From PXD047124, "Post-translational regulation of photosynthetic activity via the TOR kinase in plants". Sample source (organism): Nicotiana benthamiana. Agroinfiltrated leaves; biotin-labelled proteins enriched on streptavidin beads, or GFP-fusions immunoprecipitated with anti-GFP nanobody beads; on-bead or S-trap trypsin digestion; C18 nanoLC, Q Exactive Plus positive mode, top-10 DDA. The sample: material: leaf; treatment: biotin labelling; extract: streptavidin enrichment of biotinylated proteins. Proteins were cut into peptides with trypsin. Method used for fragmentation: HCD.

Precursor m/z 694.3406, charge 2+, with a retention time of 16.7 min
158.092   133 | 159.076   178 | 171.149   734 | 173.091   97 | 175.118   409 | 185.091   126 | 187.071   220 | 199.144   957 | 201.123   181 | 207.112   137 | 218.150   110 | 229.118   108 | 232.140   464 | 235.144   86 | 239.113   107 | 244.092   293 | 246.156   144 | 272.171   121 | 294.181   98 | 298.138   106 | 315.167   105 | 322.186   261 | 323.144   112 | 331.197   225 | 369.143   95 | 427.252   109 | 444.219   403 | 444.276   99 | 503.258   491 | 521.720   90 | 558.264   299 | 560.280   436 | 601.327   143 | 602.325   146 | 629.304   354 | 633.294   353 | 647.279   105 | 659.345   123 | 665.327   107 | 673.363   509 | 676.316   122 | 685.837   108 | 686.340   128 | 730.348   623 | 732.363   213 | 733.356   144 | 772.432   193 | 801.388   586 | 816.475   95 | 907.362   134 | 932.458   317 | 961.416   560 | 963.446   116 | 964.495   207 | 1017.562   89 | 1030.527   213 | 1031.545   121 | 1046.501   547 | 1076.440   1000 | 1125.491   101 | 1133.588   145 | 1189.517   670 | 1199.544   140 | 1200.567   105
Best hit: VVLDC(+57.02)ATANPDGR
ID confidence: 65%
Next best: VVIDC(+57.02)ATANPDGR - 25%
Leucine and isoleucine cannot be told apart here.
Precursor neutral mass: 1386.667 Da
Fragment annotation (first sequence): 158.092 y1-NH3 | 171.149 a2 | 173.091 int(AT) | 175.118 y1 | 199.144 b2 | 201.123 int(LD-CO) | 229.118 int(LD) | 232.140 y2 | 427.252 b4 | 444.219 y4 | 558.264 y5 | 629.304 y6 | 730.348 y7 | 801.388 y8 | 961.416 y9 | 1076.440 y10 | 1189.517 y11